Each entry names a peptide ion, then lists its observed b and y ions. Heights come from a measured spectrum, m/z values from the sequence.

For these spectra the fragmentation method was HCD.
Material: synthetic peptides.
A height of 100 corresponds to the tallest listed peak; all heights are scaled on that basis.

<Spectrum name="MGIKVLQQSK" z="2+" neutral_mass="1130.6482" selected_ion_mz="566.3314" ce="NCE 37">
<mz>702.4145 603.3461 830.5094 189.0692 234.1448 415.7584 529.3167 147.1128 490.2620 362.2034 302.1533 500.8111 642.4008 1000.6149 770.4593 430.2483 943.5935 385.7333 898.5179 449.7626</mz>
<i>100 82 74 47 44 44 32 30 29 27 19 19 19 19 15 10 6 5 4 2</i>
<label>"y(6)" "y(5)" "y(7)" "b(2)" "y(2)" "y(7)^2" "b(5)" "y(1)" "y(4)" "y(3)" "b(3)" "y(9)^2" "b(6)" "y(9)" "b(7)" "b(4)" "y(8)" "b(7)^2" "b(8)" "b(8)^2"</label>
</Spectrum>

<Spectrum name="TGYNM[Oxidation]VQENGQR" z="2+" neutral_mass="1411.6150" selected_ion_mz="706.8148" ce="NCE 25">
<mz>731.3431 830.4115 603.2845 474.2419 546.2485 1091.4899 977.4469 627.7802 360.1990 682.2865 583.2181 436.1827 175.1190 322.1397 810.3451 656.2910 939.3876 159.0764 303.1775 1053.4305 1254.5531 489.2271 1238.5106 1110.4520</mz>
<i>100 58 50 32 31 31 30 28 23 21 17 16 15 13 9 8 7 5 4 4 3 2 2 1</i>
<label>"y(6)" "y(7)" "y(5)" "y(4)" "y(9)^2" "y(9)" "y(8)" "y(10)^2" "y(3)" "b(6)" "b(5)" "b(4)" "y(1)" "b(3)" "b(7)" "y(11)^2" "b(8)" "b(2)" "y(2)" "b(9)" "y(10)" "y(8)^2" "b(11)" "b(10)"</label>
</Spectrum>

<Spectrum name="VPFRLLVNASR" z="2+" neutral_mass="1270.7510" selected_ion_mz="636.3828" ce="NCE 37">
<mz>175.1190 772.4676 659.3835 586.8486 546.2994 197.1284 500.2980 726.4661 447.2310 939.5775 825.5345 1097.6466 262.1510 1010.6146 464.7880 333.1881 613.3820 470.2924 538.3222 363.7367 344.1969 1075.6371 413.2709 505.8109 928.5687</mz>
<i>100 73 49 41 36 24 23 23 22 19 18 15 13 12 11 10 10 6 6 4 3 3 2 2 2</i>
<label>"y(1)" "y(7)" "y(6)" "y(10)^2" "y(5)" "b(2)" "b(4)" "b(6)" "y(4)" "b(8)" "b(7)" "b(10)" "y(2)" "b(9)" "y(8)^2" "y(3)" "b(5)" "b(8)^2" "y(9)^2" "b(6)^2" "b(3)" "y(9)" "b(7)^2" "b(9)^2" "y(8)"</label>
</Spectrum>

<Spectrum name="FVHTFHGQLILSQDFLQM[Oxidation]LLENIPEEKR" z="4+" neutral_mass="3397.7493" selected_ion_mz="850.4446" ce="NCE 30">
<mz>658.3519 534.2747 477.7327 1014.5214 590.8167 812.4175 1053.5304 885.4789 1110.0725 1067.5421 1127.6055 1180.6262 885.9517 647.3588 303.2139 888.4717 329.6796 384.2030 1006.5231 771.4359 954.4581 175.1190 1240.6896 1010.0144 720.3629 1166.6145 814.9374 942.4938 1387.7250 694.3661 945.9851 485.2507 690.8748 826.3995 561.2991 758.3954 769.3780 1051.5448 1293.7102 247.1441 432.2565 914.4755 1257.6461 1515.7836 632.3191</mz>
<i>100 93 74 40 38 30 30 28 26 23 23 20 18 17 15 14 13 13 13 12 12 11 11 10 9 9 8 8 8 7 7 6 6 6 4 4 4 4 4 3 3 3 3 3 2</i>
<label>"y(5)" "b(9)^2" "b(8)^2" "y(8)" "b(10)^2" "b(14)^2" "y(17)^2" "y(7)" "y(18)^2" "b(9)" "y(9)" "b(10)" "b(15)^2" "b(11)^2" "y(2)" "y(14)^2" "y(5)^2" "b(3)" "b(17)^2" "y(6)" "b(8)" "y(1)" "y(10)" "y(16)^2" "b(18)^3" "y(19)^2" "y(13)^2" "b(16)^2" "y(11)" "y(11)^2" "y(15)^2" "b(4)" "b(12)^2" "b(7)" "y(4)" "y(12)^2" "b(6)" "y(26)^3" "b(11)" "b(2)" "y(3)" "b(23)^3" "b(21)^2" "y(12)" "b(5)"</label>
</Spectrum>

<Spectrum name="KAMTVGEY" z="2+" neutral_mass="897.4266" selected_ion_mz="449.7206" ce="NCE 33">
<mz>182.0812 717.3600 531.2960 588.3174 331.1798 432.2275 200.1394 368.1452</mz>
<i>100 16 10 10 9 7 2 1</i>
<label>"y(1)" "b(7)" "b(5)" "b(6)" "b(3)" "b(4)" "b(2)" "y(3)"</label>
</Spectrum>

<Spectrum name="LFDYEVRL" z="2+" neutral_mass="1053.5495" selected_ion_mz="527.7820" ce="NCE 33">
<mz>794.4043 679.3774 941.4727 387.2714 516.3140 261.1598 376.1867 288.2030</mz>
<i>100 38 37 17 10 9 7 3</i>
<label>"y(6)" "y(5)" "y(7)" "y(3)" "y(4)" "b(2)" "b(3)" "y(2)"</label>
</Spectrum>

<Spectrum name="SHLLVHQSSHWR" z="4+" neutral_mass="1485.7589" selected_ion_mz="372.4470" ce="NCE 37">
<mz>225.0982 361.1983 338.1823 175.1190 672.3212 800.3798 249.6322 469.2230 498.2572 585.2892 451.2664 313.1511 293.1483 550.3348 937.4387 336.6642 408.2298 346.1739</mz>
<i>100 84 74 51 38 37 21 18 18 18 13 8 7 5 5 3 3 2</i>
<label>"b(2)" "y(2)" "b(3)" "y(1)" "y(5)" "y(6)" "y(3)^2" "y(7)^2" "y(3)" "y(4)" "b(4)" "y(7)^3" "y(4)^2" "b(5)" "y(7)" "y(5)^2" "b(7)^2" "y(8)^3"</label>
</Spectrum>

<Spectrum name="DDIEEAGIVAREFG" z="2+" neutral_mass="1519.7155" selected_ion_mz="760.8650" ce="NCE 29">
<mz>848.4625 678.3569 919.4996 1048.5422 579.2885 1177.5848 344.1452 791.4410 473.1878 508.2514 730.2890 602.2304 231.0612 1298.6223 223.1077 673.2675 843.3730 1169.5797 585.2935 942.4415 352.1503</mz>
<i>100 73 66 47 44 37 31 21 19 19 18 16 15 15 11 10 6 6 2 2 1</i>
<label>"y(8)" "y(6)" "y(9)" "y(10)" "y(5)" "y(11)" "b(3)" "y(7)" "b(4)" "y(4)" "b(7)" "b(5)" "b(2)" "b(12)" "y(2)" "b(6)" "b(8)" "b(11)" "b(11)^2" "b(9)" "y(3)"</label>
</Spectrum>

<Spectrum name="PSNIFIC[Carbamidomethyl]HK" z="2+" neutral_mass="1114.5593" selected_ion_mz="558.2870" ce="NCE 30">
<mz>704.3549 1018.5139 299.1350 931.4818 444.2024 557.2864 185.0921 817.4389 412.2191 147.1128 284.1717 509.7606 559.2875 466.2446 672.3715 832.4022 969.4611 409.2231</mz>
<i>100 71 51 44 42 34 31 29 24 23 22 19 12 7 5 5 3 2</i>
<label>"y(5)" "y(8)" "b(3)" "y(7)" "y(3)" "y(4)" "b(2)" "y(6)" "b(4)" "y(1)" "y(2)" "y(8)^2" "b(5)" "y(7)^2" "b(6)" "b(7)" "b(8)" "y(6)^2"</label>
</Spectrum>

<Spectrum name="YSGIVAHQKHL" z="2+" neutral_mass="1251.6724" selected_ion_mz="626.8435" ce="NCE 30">
<mz>269.1608 832.4788 733.4104 545.3118 561.2961 662.3733 501.7958 308.1241 1002.5844 984.5261 416.7430 251.1026 421.2082 1089.6163 856.4312 397.2558 728.3726</mz>
<i>100 88 86 63 53 52 51 48 42 34 33 24 23 23 17 15 15</i>
<label>"y(2)" "y(7)" "y(6)" "y(10)^2" "b(10)^2" "y(5)" "y(9)^2" "b(3)" "y(9)" "b(9)" "y(7)^2" "b(2)" "b(4)" "y(10)" "b(8)" "y(3)" "b(7)"</label>
</Spectrum>

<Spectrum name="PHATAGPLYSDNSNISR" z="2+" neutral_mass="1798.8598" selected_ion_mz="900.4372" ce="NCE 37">
<mz>235.1190 1322.6335 690.3529 1565.7554 1494.7183 1265.6121 1393.6707 175.1190 306.1561 892.4119 1055.4752 407.2037 478.2408 262.1510 375.2350 489.2780 535.2623 805.3799 1168.5593 576.3100</mz>
<i>100 36 31 28 25 23 22 15 12 12 11 5 3 2 2 2 2 2 2 1</i>
<label>"b(2)" "y(12)" "y(6)" "y(15)" "y(14)" "y(11)" "y(13)" "y(1)" "b(3)" "y(8)" "y(9)" "b(4)" "b(5)" "y(2)" "y(3)" "y(4)" "b(6)" "y(7)" "y(10)" "y(5)"</label>
</Spectrum>

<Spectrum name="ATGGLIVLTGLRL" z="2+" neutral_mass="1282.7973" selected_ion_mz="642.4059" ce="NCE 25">
<mz>771.5087 672.4403 400.2191 559.3562 884.5928 458.3085 513.3031 173.0921 287.1350 612.3715 288.2030 725.4556 1111.7197 401.2871 826.5033 527.8528 576.8586</mz>
<i>100 71 69 59 49 48 46 25 24 24 14 9 7 6 5 3 3</i>
<label>"y(7)" "y(6)" "b(5)" "y(5)" "y(8)" "y(4)" "b(6)" "b(2)" "b(4)" "b(7)" "y(2)" "b(8)" "y(11)" "y(3)" "b(9)" "y(10)^2" "b(12)^2"</label>
</Spectrum>